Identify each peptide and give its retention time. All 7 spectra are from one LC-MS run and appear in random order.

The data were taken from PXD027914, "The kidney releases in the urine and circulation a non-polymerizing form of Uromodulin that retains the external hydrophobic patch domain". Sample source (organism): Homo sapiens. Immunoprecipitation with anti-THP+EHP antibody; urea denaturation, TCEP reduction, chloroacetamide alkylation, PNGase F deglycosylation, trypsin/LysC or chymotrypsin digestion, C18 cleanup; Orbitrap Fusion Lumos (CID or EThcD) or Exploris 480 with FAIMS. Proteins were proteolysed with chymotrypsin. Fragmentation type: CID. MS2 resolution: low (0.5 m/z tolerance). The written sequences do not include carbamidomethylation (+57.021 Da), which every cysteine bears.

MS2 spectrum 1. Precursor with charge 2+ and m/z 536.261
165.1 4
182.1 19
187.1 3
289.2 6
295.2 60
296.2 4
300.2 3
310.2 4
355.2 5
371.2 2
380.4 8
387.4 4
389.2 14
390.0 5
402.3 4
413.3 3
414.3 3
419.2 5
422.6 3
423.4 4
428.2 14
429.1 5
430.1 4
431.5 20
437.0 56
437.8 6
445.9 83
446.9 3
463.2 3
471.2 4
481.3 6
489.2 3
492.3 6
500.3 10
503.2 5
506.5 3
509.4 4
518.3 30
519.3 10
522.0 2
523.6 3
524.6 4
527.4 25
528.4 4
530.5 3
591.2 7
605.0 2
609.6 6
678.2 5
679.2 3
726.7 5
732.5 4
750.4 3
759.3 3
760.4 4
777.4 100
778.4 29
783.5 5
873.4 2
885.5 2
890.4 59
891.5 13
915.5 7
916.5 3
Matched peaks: 182.1 is y1 +Y; 295.2 is y2 +L; 481.3 is y4 +SV; 783.5 is y7 +SSQ; 289.2 is b2 +CK; 777.4 is b7; 389.2 is b7(2+); 890.4 is b8 +L; 445.9 is b8(2+); 759.3 is b7-18; 760.4 is b7-17; 873.4 is b8-17; 527.4 is precursor-18(2+); 778.4 is b7 isotope; 891.5 is b8 isotope
Peptide: CKSSQSVLY
Match probability: 99%
Eluted at 13.8 min

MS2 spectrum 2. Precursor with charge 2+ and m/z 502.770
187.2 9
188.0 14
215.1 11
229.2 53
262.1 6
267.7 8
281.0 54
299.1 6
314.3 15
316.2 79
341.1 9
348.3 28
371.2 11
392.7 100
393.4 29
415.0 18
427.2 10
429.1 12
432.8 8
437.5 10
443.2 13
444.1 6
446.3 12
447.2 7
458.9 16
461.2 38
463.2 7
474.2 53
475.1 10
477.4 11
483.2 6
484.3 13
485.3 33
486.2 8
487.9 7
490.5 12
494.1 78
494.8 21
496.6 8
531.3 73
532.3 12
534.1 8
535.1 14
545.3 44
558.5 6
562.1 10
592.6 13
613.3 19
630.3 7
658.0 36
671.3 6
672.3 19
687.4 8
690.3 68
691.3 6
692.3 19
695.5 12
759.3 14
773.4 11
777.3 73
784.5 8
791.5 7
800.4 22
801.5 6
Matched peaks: 531.3 is y4; 630.3 is y5 +V; 784.5 is y7 +PG; 392.7 is y7(2+); 800.4 is b8; 613.3 is y5-17; 474.2 is y3 or b5; 494.1 is precursor-18(2+); 532.3 is y4 isotope; 801.5 is b8 isotope
Peptide: YGPGVGRIW
Match probability: 99%
Eluted at 56.7 min

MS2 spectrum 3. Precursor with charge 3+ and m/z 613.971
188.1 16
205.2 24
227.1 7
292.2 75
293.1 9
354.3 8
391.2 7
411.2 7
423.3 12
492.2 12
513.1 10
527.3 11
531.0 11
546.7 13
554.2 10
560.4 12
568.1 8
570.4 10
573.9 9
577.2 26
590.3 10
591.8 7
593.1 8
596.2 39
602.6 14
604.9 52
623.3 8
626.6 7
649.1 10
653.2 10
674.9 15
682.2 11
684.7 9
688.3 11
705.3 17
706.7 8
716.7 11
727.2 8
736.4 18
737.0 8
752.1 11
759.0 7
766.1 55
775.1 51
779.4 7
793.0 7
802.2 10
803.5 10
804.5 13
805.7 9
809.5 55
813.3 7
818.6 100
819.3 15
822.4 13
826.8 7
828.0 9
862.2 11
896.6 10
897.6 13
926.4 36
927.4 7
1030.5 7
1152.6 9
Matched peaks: 205.2 is y1 +W; 292.2 is y2 +S; 391.2 is y3 +V; 492.2 is y4 +T; 688.3 is y6 +PV; 779.4 is b6; 926.4 is b7 +F; 1152.6 is b9 +PE; 577.2 is b9(2+); 674.9 is b11(2+) +PV; 775.1 is b13(2+) +TV; 818.6 is b14(2+) +S; 766.1 is b13-18(2+); 809.5 is b14-18(2+); 927.4 is b7 isotope
Peptide: CLVKDYFPEPVTVSW
Match probability: 99%
Eluted at 124.6 min

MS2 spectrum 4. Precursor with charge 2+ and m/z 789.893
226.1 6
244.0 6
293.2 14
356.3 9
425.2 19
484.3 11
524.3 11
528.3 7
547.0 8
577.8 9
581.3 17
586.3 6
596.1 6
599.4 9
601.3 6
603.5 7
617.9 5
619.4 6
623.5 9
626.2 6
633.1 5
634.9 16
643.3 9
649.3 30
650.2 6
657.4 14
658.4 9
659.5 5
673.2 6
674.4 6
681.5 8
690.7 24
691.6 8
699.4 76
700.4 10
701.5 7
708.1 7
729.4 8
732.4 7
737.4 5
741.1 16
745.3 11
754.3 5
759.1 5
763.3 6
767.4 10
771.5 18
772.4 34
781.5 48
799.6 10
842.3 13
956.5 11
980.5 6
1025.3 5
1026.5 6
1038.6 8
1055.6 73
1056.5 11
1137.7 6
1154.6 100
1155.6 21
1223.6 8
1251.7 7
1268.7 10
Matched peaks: 425.2 is y3 +NEY; 524.3 is y4 +V; 737.4 is y6 +NV; 980.5 is y8 +NE; 1223.6 is y10 +KD; 356.3 is b3 +KQV; 484.3 is b4 +K; 599.4 is b5 +D; 842.3 is b7 +NE; 956.5 is b8 +N; 1055.6 is b9 +V; 528.3 is b9(2+); 1154.6 is b10 +V; 577.8 is b10(2+); 1268.7 is b11 +N; 634.9 is b11(2+); 699.4 is b12(2+) +E; 293.2 is y2-18; 581.3 is b5-18; 1038.6 is b9-17; 1137.7 is b10-17; 1251.7 is b11-17; 1056.5 is b9 isotope; 1155.6 is b10 isotope
Peptide: KQVKDNENVVNEY
Match probability: 99%
Eluted at 13.0 min

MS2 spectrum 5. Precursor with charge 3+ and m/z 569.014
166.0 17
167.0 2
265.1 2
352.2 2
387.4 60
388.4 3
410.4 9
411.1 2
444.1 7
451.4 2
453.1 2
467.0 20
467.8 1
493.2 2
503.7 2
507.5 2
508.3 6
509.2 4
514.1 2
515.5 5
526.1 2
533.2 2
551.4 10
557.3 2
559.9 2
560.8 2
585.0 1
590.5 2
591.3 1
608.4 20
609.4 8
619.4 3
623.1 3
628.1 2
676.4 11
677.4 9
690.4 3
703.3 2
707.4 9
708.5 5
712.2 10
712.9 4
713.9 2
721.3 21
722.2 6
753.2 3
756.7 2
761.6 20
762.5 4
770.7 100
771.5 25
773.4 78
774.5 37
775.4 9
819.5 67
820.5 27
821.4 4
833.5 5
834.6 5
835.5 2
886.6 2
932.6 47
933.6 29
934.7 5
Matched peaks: 166.0 is y1 +F; 676.4 is y6; 773.4 is y7 +P; 387.4 is y7(2+); 886.6 is y8 +L; 508.3 is y9(2+) +E; 619.4 is b6; 690.4 is b7 +A; 819.5 is b8 +E; 410.4 is b8(2+); 932.6 is b9 +L; 467.0 is b9(2+); 515.5 is b10(2+) +P; 628.1 is b12(2+) +PK; 721.3 is b14(2+) +VS; 770.7 is b15(2+) +V; 761.6 is b15-18(2+); 712.2 is b14-18(2+) or b14-17(2+); 774.5 is y7 isotope; 820.5 is b8 isotope; 933.6 is b9 isotope
Peptide: VPLPVIAELPPKVSVF
Match probability: 99%
Eluted at 141.9 min

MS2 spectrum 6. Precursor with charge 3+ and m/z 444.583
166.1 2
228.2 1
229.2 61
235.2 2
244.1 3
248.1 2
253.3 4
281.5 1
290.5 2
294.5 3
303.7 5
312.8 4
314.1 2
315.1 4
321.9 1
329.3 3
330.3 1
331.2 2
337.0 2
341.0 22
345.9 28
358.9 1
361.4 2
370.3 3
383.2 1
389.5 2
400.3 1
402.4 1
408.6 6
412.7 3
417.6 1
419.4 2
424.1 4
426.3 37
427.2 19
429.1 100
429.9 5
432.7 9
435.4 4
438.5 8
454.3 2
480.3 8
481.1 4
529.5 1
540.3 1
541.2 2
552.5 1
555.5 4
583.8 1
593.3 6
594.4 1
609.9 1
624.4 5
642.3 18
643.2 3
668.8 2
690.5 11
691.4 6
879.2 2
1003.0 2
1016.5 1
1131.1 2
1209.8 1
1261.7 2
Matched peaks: 253.3 is y2 +SF; 480.3 is y4 +VK; 593.3 is y5 +I; 690.5 is y6 +P; 345.9 is y6(2+); 555.5 is b5; 642.3 is b6 +S; 370.3 is b7(2+) +P; 624.4 is b6-18; 312.8 is b6-18(2+); 361.4 is b7-18(2+); 426.3 is a4 or b8(2+); 438.5 is precursor-18(3+); 594.4 is y5 isotope; 643.2 is b6 isotope; 691.4 is y6 isotope
Peptide: HKTSTSPIVKSF
Match probability: 99%
Eluted at 10.0 min

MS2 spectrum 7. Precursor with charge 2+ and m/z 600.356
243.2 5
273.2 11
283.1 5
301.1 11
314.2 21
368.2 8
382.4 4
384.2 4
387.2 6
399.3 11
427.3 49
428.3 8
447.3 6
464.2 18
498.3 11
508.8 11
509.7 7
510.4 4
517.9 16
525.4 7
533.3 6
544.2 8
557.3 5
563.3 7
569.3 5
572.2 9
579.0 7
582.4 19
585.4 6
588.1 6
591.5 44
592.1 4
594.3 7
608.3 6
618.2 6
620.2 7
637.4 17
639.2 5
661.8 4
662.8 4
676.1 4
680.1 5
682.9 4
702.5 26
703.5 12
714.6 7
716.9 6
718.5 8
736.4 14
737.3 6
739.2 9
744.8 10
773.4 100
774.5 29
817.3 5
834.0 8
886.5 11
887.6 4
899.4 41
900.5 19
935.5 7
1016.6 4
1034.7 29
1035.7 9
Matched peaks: 773.4 is y7; 387.2 is y7(2+); 886.5 is y8 +L; 314.2 is b3 +IAE; 427.3 is b4 +L; 935.5 is b9; 1034.7 is b10 +V; 517.9 is b10(2+); 1016.6 is b10-18; 399.3 is a4; 508.8 is y9(2+) or b10-18(2+); 591.5 is precursor-18(2+); 428.3 is b4 isotope; 774.5 is y7 isotope; 887.6 is y8 isotope; 1035.7 is b10 isotope
Peptide: IAELPPKVSVF
Match probability: 98%
Eluted at 81.8 min